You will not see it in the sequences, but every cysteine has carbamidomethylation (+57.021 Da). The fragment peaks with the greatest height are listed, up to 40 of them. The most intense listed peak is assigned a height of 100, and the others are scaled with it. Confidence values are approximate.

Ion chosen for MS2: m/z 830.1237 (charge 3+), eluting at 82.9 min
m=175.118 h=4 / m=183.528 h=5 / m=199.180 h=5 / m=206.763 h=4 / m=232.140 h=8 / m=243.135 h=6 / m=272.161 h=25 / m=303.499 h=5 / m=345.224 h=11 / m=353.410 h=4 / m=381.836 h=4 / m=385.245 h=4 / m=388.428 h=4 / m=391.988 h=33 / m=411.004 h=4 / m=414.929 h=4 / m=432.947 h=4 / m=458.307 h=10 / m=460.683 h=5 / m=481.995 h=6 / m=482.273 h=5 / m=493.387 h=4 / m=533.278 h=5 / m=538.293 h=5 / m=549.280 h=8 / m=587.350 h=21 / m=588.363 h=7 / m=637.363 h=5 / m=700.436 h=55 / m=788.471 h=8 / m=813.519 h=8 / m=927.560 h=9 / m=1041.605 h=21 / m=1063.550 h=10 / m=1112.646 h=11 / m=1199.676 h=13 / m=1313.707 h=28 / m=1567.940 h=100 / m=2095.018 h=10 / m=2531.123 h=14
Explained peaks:
| m/z | ion |
|---|---|
| 175.118 | y1 |
| 232.140 | y2 |
| 345.224 | y3 |
| 458.307 | y4 |
| 587.350 | y5 |
| 700.436 | y6 |
| 813.519 | y7 |
| 927.560 | y8 |
| 1041.605 | y9 |
| 1112.646 | y10 |
| 1199.676 | y11 |
| 1313.707 | y12 |
| 272.161 | b3 |
| 385.245 | b4 |
| 243.135 | internal-LE |
| 549.280 | internal-PSHNL |
Likeliest peptide: TGLLEPSHNLLNSANNLLELLGR, probability 0.99
Mods: none | Theoretical neutral mass: 2487.3445 Da | Mass error: +1.9 ppm | Bonds covered: 14 of 22 | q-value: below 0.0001 | Neutral mass: 2487.349 Da | Order not fixed by the main ion series: T1-L3, E5-L11

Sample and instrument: This sample is of Schistosoma mansoni origin. Sample conditions: material: esophageal fragment; time: adult, 45 days after mouse infection. Proteolysis was carried out with trypsin.